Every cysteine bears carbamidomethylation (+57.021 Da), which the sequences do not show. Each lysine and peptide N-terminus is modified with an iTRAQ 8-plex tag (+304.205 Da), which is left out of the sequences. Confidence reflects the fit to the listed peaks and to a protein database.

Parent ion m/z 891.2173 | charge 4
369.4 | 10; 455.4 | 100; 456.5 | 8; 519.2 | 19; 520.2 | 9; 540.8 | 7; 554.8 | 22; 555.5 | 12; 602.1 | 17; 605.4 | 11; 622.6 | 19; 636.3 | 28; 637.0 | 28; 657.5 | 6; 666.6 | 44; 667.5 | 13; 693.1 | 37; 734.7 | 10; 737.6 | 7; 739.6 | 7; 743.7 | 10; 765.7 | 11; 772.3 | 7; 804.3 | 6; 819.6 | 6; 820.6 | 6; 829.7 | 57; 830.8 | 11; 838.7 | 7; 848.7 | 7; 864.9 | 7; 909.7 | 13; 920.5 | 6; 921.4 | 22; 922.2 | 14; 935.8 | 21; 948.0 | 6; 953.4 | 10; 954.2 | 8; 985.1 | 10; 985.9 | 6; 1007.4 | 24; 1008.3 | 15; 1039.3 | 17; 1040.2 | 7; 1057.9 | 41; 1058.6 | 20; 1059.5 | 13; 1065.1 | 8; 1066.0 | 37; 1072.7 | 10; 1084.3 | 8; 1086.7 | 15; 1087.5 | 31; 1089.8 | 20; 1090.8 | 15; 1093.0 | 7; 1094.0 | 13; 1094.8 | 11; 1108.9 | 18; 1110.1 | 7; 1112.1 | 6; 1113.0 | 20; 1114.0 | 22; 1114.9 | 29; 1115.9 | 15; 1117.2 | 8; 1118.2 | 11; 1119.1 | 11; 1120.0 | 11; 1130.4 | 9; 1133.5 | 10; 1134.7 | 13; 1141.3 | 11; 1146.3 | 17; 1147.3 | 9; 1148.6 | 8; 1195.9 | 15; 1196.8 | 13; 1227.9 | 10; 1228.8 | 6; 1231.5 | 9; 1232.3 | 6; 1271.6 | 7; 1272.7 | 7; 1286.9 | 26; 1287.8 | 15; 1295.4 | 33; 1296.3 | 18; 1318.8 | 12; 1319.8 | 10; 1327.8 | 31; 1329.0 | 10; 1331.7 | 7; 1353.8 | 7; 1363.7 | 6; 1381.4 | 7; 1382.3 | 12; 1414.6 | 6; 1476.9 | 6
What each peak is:
- 369.4: b1 2+
- 455.4: b3 2+
- 519.2: b4 2+
- 554.8: b5 2+
- 602.1: y9 2+
- 666.6: y10 2+
- 693.1: b7 2+ or y17 3+
- 737.6: b1
- 743.7: b8 2+
- 829.7: b10 2+
- 909.7: b3
- 935.8: b12 2+
- 953.4: y15 2+
- 985.1: b13 2+
- 1039.3: y17 2+
- 1089.8: y18 2+
- 1146.3: y19 2+
- 1227.9: y20 2+
- 1271.6: b6
- 1272.7: b6 iso1
- 1331.7: y10
Rank 1: KGDQAYLTGDVLVM[Oxidation]DELGYLYFRDR (very strong)
Modified residues: oxidation on M14 | Molecular formula: C146[13C]14H249N39[15N]2O48S | Calculated monoisotopic mass: 3560.8435 Da | Mass error: -0.9 ppm | Matched intensity: 31% | Protein: Arachidonate--CoA ligase (Slc27a4, A6JTS4) | Residues: 480-504 | Order not shown by the fragments: G2-D3, G9-D10, V11-L12, M14-D15, L17-R25

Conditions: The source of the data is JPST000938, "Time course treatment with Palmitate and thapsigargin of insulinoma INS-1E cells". The analysed material came from Rattus rattus. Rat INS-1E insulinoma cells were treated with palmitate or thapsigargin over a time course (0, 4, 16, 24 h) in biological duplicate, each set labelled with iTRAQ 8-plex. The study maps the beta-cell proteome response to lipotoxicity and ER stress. The sample: material: INS-1E insulinoma cells; strain: INS-1E. Proteins were proteolysed with trypsin. The spectra come from LTQ Orbitrap Velos, and fragmentation was by CID. Fragment masses are of low resolution, good to about 0.5 m/z.